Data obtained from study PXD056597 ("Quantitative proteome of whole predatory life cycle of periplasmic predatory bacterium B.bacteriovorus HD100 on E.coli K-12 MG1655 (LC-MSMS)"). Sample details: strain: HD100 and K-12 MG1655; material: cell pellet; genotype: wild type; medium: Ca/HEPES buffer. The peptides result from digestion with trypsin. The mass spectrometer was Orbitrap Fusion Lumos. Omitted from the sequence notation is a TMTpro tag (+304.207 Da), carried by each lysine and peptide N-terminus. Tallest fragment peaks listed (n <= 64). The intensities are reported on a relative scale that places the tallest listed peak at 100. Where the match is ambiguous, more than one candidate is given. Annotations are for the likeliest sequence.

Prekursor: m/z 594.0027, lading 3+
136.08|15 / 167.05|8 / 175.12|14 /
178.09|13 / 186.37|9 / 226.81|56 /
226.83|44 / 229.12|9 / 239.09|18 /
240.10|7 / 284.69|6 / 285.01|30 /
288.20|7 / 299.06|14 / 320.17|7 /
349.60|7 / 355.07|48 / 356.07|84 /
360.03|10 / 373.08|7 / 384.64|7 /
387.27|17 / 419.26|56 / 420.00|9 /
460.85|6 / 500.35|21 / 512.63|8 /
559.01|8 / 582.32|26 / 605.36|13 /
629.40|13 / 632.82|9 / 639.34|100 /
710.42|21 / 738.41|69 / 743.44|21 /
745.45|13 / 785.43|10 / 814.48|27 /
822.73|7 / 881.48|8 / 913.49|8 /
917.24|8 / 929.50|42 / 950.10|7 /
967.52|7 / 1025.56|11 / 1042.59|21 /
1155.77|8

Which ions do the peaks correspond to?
{"175.12": "y1 +R", "288.20": "y2 +L", "387.27": "y3 +V", "500.35": "y4 +L", "629.40": "y5 +E", "743.44": "y6 +N", "814.48": "y7 +A", "929.50": "y8 +D", "1042.59": "y9 +L", "419.26": "b1 +N", "582.32": "b2 +Y", "639.34": "b3 +G", "738.41": "b4 +V", "1025.56": "y9-NH3", "710.42": "a4", "229.12": "internal LD", "136.08": "imm Y"}

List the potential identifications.
NYGVLDANELVLR [99%]

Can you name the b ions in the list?
b1, b2, b3 and b4.

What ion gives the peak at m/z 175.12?
The annotation at m/z 175.12 is y1, which stands for the last residue (R), charge 1+.

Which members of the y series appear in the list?
y1, y2, y3, y4, y5, y6, y7, y8 and y9.

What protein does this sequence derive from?
Uncharacterized protein (Bd0243, Q6MR56), residues 63 to 75.